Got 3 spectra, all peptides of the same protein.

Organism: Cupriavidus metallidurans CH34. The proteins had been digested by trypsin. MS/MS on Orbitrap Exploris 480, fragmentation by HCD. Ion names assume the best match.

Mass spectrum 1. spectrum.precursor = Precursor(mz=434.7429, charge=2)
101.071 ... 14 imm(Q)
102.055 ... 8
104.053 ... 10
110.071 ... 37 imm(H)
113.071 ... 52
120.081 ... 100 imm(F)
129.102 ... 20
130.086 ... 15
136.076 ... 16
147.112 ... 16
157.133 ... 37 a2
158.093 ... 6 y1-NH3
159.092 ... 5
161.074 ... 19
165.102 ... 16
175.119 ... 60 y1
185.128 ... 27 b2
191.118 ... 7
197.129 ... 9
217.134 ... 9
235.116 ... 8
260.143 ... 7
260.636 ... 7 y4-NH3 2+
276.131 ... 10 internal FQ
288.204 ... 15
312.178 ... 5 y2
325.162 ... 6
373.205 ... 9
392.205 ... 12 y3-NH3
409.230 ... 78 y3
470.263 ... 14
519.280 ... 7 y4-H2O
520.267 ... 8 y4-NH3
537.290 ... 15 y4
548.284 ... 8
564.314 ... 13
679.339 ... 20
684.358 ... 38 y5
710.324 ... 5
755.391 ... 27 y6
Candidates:
1. LAFQPHR (confident)

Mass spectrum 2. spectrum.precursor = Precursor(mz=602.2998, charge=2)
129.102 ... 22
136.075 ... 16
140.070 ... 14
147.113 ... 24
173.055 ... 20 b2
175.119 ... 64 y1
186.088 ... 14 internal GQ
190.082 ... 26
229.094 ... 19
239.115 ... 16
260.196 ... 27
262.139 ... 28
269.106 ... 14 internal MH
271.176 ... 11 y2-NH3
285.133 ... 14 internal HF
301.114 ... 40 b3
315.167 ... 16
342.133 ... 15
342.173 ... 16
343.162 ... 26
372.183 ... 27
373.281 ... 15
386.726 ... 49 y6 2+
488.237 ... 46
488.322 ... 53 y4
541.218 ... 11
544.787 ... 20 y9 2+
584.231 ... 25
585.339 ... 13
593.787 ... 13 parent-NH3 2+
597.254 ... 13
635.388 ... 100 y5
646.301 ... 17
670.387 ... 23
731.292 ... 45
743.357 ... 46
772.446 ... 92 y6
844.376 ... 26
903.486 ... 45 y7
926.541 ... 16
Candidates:
1. DGQMHFTVLR (confident)

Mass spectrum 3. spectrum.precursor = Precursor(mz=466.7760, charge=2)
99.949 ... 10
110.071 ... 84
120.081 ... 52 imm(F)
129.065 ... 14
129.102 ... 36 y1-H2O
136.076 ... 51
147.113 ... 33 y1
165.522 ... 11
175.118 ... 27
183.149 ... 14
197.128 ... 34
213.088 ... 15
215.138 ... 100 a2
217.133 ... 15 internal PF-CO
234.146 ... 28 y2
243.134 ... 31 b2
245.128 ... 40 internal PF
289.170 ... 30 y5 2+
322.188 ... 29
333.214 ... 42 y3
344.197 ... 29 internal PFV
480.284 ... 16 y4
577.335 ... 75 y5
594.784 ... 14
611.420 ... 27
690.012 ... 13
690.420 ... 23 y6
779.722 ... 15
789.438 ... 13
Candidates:
1. EILPFVSK (confident)

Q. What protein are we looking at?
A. UDP-N-acetylmuramate--L-alanine ligase (murC, Q1LIM7).

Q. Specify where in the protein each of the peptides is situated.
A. EILPFVSK (224-231), DGQMHFTVLR (253-262), LAFQPHR (364-370).

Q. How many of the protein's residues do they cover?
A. 25 of 471 residues, which is 5%.